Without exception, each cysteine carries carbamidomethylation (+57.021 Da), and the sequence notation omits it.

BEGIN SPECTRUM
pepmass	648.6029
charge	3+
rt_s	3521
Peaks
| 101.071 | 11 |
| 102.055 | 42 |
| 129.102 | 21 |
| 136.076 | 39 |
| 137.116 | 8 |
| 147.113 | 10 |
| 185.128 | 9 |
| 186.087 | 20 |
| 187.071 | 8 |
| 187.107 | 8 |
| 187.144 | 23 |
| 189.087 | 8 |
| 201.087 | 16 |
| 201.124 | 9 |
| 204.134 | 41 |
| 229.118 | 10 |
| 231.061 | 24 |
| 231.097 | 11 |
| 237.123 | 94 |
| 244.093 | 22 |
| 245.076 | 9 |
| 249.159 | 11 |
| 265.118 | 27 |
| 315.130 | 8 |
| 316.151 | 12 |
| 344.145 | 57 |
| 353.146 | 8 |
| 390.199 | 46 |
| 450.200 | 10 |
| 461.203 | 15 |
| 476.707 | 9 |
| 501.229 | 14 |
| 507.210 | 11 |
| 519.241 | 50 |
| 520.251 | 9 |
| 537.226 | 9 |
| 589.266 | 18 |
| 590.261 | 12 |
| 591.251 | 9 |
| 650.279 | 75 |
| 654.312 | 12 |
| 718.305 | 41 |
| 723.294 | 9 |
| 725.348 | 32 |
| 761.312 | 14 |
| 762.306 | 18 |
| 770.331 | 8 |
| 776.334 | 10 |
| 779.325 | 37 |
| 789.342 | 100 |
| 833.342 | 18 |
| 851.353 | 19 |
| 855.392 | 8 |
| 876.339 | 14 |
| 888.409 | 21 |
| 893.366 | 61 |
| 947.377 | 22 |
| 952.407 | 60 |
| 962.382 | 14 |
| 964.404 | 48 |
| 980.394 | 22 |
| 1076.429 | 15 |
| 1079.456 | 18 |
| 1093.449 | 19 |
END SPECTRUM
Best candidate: TYGQSADGAEANEMEGEGK - 99%
Formula: C77H118N22O35S | Intensity explained: 66% | From protein: B-cell scaffold protein with ankyrin repeats (BANK1, Q8NDB2) | Order not fixed by the main ion series: T1-Y2, G3-Q4, A6-D7, G8-A9, G16-E17
Peak annotations:
m/z 237.123: a2
m/z 650.279: y6
m/z 893.366: y8
m/z 952.407: a10
m/z 519.241: y5
m/z 964.404: y9
m/z 390.199: y4
m/z 102.055: immonium E
m/z 204.134: y2
m/z 136.076: immonium Y
m/z 779.325: y7
m/z 265.118: b2
m/z 947.377: y9-NH3
m/z 980.394: b10
m/z 244.093: internal NE
m/z 129.102: y1-H2O
m/z 186.087: internal GQ
m/z 851.353: b9
m/z 1093.449: y10
m/z 833.342: b9-H2O
m/z 762.306: b8-H2O
m/z 201.087: internal AE
m/z 1076.429: y10-NH3
m/z 876.339: y8-NH3
m/z 962.382: b10-H2O
m/z 501.229: y5-H2O
m/z 761.312: y7-H2O
m/z 590.261: b6-H2O
m/z 316.151: y3-NH3
m/z 101.071: immonium Q
m/z 450.200: b4
m/z 147.113: y1
m/z 537.226: b5
m/z 723.294: b7
m/z 315.130: internal EAN
m/z 187.107: y2-NH3
m/z 187.071: internal AD

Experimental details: Sample source (organism): Homo sapiens. Experimental condition: material: prostate tissue, FFPE radical prostatectomy; extract: whole cell protein extract, FASP digest; method: super-SILAC spike-in, SAX fractionation, Q Exactive. The protease used was trypsin. Which fragmentation method? HCD.